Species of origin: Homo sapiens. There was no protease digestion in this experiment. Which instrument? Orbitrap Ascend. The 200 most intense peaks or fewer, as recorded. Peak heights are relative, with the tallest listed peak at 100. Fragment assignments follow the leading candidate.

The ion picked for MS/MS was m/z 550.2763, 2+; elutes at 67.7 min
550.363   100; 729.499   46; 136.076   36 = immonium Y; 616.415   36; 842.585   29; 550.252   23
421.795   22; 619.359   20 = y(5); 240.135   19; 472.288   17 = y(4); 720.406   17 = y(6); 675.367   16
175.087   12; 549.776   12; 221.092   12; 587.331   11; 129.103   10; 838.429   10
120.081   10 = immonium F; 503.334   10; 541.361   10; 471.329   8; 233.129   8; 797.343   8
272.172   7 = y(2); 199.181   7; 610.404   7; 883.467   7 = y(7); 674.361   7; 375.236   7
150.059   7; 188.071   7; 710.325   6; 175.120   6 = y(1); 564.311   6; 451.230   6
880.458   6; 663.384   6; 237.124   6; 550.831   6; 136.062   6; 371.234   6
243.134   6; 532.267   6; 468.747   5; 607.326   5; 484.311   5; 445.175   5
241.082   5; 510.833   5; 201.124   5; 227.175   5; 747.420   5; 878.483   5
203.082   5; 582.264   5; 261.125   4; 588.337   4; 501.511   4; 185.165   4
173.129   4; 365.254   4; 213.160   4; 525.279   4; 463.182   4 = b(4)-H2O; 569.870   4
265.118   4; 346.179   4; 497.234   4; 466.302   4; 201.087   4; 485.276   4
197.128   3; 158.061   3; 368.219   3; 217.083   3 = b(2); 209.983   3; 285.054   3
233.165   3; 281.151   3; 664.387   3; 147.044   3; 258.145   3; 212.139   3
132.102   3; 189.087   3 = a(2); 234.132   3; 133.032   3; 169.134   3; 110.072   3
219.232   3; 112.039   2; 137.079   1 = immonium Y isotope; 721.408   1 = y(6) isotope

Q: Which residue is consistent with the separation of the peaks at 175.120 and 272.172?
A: With a residue mass of 97.053, proline (P) matches the gap of 97.052.

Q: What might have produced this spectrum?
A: ESYTFTVPR
How sure: confident, 99%
Close rivals: none close

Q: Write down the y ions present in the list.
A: y1, y2, y4, y5, y6 and y7.

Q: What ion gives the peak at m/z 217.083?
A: The identity of the m/z 217.083 peak is b(2): the first 2 residues (ES), charge 1+.